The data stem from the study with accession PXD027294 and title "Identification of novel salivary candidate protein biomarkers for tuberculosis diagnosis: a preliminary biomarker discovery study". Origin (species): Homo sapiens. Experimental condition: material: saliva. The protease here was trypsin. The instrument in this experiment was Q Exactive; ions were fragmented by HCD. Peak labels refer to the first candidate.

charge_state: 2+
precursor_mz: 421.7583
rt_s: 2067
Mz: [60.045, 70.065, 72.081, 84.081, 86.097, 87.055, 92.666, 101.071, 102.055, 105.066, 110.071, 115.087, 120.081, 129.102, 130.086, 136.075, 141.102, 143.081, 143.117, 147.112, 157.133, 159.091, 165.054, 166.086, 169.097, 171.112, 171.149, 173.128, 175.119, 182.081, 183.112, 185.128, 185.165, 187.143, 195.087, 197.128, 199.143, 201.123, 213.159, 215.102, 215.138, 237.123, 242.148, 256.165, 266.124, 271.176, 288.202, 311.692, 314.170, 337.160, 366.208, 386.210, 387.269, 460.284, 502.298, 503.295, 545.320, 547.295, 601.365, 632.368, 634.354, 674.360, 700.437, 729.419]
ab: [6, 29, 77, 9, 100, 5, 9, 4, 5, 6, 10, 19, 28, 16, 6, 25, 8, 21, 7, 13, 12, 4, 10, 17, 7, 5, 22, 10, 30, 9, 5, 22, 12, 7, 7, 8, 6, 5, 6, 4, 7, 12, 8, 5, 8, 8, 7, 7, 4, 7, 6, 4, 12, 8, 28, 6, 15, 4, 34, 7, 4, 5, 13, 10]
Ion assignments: imm L/I (86.097), imm V (72.081), y5 (601.365), y1 (175.119), y4 (502.298), internal-VV-CO (171.149), b2 (143.081), a2 (115.087), y6 (700.437), internal-VI-CO (185.165), y3 (387.269), b3 (242.148), y2-NH3 (271.176), internal-AV-CO (143.117), y2 (288.202), internal-VV (199.143), internal-VI (213.159), internal-AV (171.112), internal-VD (215.102), internal-VVD (314.170)
Candidate peptides:
1) AAVVDVIR - firm
Mods: none | Calculated monoisotopic mass: 841.5022 Da | Error: -0.1 ppm | Matched intensity: 50% | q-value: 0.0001 | From protein: Prolactin-inducible protein (PIP, P12273) | Residues: 111-118 | Taxon: Homo sapiens | Precursor neutral mass: 841.502 Da | Cleavage: one end was not made by the enzyme